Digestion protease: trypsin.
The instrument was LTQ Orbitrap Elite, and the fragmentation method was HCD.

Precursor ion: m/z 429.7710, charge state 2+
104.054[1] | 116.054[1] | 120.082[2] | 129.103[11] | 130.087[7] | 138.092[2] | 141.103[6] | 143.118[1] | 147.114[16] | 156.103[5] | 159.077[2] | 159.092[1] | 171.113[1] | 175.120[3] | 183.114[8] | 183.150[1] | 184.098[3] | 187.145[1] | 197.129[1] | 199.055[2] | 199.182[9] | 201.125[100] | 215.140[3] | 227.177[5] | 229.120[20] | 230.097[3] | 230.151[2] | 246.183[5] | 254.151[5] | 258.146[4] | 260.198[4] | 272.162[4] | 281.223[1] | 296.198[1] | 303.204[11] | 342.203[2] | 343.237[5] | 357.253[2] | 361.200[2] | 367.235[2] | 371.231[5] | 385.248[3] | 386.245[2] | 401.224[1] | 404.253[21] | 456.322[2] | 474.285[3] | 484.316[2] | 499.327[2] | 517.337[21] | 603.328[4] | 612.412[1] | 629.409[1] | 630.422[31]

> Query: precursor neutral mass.
Applying (m/z − 1.00728) × 2 yields 857.527 Da.

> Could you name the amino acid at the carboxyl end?
Lysine, written K.

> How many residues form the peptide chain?
It has 8 residues.

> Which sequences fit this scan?
DLLLTGVK
Certainty: confident, 99%

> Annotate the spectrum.
y1 = 147.114 | y2 = 246.183 | y3 = 303.204 | y4 = 404.253 | y5 = 517.337 | y6 = 630.422 | b2 = 229.120 | b3 = 342.203 | y1-H2O = 129.103 | y1-NH3 = 130.087 | y4-H2O = 386.245 | y5-H2O = 499.327 | y6-H2O = 612.412 | a2 = 201.125 | int. TG = 159.077 | int. LT-CO = 187.145 | int. LT-H2O = 197.129 | int. LL-CO = 199.182 | int. LT = 215.140 | int. LL = 227.177 | int. LTG-H2O = 254.151 | int. TGV = 258.146 | int. LTG = 272.162 | int. LTGV = 371.231 | int. LLTG = 385.248

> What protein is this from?
NADH dehydrogenase [ubiquinone] 1 alpha subcomplex subunit 1 (CAALFM_C205760CA, Q59T30), residues 53 to 60.

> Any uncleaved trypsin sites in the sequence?
None were missed.

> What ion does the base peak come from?
The m/z 201.125 peak is a2, meaning the first 2 residues (DL), charge 1+, minus CO.